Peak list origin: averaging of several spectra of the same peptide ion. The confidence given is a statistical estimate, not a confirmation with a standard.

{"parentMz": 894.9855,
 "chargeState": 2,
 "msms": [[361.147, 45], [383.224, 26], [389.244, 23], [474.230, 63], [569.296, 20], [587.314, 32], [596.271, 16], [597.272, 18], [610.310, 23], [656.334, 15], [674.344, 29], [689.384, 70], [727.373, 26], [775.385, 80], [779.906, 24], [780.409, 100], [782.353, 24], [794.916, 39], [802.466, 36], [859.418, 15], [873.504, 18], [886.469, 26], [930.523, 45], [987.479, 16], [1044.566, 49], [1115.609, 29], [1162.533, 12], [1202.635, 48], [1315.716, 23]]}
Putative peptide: TVC[+57.0215]ILSANGAISNVTLR
How sure: 99%
Mods: carbamidomethylation on C3; Calculated monoisotopic mass: 1787.9564 Da; Matched intensity: 63%; Order taken from the database: T1-V2, S12-V14, T15-R17
Fragment assignments:
y6: 689.384
b4: 474.230
y10: 1044.566
y12: 1202.635
y9: 930.523
b3: 361.147
y15++: 794.916
y7: 802.466
b5: 587.314
y11: 1115.609
b6: 674.344
b7-H2O: 727.373
y3: 389.244
y13: 1315.716
y8: 873.504
b10: 987.479
b8: 859.418
b6-H2O: 656.334

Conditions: The sample was prepared from Zea mays. The fragments were produced by CID.